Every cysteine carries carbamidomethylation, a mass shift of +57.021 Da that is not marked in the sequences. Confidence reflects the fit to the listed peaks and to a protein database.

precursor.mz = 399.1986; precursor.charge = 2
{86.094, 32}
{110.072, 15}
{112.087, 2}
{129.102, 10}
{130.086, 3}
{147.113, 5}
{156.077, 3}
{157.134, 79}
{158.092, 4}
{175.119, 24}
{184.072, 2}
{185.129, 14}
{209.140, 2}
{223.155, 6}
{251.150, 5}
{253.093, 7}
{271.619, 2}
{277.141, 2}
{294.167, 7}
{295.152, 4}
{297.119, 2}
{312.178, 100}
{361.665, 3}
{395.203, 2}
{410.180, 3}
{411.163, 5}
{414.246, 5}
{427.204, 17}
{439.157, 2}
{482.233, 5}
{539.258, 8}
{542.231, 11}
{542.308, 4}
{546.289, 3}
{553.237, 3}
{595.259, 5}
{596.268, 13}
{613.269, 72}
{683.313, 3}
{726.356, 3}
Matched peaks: [(312.18, "y(2)"), (157.13, "a(2)"), (613.27, "y(5)"), (86.09, "imm(L/I)"), (175.12, "y(1)"), (427.20, "y(3)"), (110.07, "imm(H)"), (185.13, "b(2)"), (542.23, "y(4)"), (294.17, "y(2)-18"), (253.09, "internal-DH"), (595.26, "y(5)-18"), (295.15, "y(2)-17"), (158.09, "y(1)-17"), (410.18, "y(3)-17"), (726.36, "y(6)"), (112.09, "imm(R-17)"), (439.16, "internal-ADDH"), (271.62, "y(4)(2+)")]
Best candidate: AIADDHR
Posterior probability: 99%
Mods: none
Theoretical neutral mass: 796.3828 Da
Mass error: -0.1 ppm
Matched intensity: 81%
Backbone bonds with an ion: 6 of 6
Order taken from the database: none

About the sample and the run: Conditions of this sample: organism: Cuerna striata; material: spermatostyles (pooled from several males); extract: SDS-PAGE gel slice, in-gel tryptic digest; fraction: gel slice 2. Proteins were proteolysed with trypsin. What were the spectra measured on? Orbitrap Fusion Lumos.